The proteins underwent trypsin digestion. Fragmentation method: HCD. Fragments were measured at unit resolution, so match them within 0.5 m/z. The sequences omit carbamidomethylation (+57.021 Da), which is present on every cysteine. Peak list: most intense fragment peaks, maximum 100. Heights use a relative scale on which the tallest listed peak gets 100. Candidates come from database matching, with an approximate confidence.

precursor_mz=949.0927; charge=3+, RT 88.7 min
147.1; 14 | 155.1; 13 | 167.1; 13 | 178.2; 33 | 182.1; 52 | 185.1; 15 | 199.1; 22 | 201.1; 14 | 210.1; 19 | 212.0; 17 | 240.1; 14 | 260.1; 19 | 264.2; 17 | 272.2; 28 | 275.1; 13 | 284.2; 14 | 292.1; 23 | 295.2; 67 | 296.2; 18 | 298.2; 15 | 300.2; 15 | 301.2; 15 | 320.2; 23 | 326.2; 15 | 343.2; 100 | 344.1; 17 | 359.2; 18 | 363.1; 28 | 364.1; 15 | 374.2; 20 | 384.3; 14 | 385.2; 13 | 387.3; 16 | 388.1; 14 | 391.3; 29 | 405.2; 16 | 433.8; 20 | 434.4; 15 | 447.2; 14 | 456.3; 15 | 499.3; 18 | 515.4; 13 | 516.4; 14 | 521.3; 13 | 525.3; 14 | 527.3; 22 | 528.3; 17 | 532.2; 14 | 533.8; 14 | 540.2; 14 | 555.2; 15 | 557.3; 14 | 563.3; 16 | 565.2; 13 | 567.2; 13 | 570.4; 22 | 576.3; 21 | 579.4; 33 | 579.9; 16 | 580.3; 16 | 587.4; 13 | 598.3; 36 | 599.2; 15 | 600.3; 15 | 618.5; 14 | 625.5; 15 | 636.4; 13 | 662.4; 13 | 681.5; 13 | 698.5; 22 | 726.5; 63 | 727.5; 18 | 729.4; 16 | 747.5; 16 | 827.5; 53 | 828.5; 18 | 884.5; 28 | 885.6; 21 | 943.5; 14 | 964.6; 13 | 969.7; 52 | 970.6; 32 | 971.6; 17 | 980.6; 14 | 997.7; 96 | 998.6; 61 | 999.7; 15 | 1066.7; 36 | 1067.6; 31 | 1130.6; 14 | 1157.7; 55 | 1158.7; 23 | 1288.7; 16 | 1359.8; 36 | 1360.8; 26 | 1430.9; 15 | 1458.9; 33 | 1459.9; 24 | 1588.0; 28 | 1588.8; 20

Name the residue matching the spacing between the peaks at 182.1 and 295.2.
The two peaks differ by 113.1; this matches leucine or isoleucine (L/I), residue mass 113.1.

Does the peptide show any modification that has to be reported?
No, none.

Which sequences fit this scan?
RADPSAQTGICMAVEGDNCVFDGVIY
Chance of being right: 99%
Not ruled out: n/a

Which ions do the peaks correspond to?
182.1,y(1)+
295.2,y(2)+
343.2,b(3)+
527.3,b(5)+
598.3,b(6)+
726.5,b(7)+
827.5,b(8)+
884.5,b(9)+
997.7,b(10)+
1157.7,b(11)+
579.4,b(11)++
1288.7,b(12)+
1359.8,b(13)+
1458.9,b(14)+
1588.0,b(15)+
326.2,b(3)-NH3+
980.6,b(10)-NH3+
499.3,b(10)++ or a(5)+
943.5,prec-H2O+++
599.2,b(6)+ isotope
727.5,b(7)+ isotope
828.5,b(8)+ isotope
998.6,b(10)+ isotope
1158.7,b(11)+ isotope
1360.8,b(13)+ isotope
1459.9,b(14)+ isotope
1588.8,b(15)+ isotope

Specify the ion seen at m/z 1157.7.
At m/z 1157.7: b(11)+, corresponding to the first 11 residues (RADPSAQTGIC), charge 1+.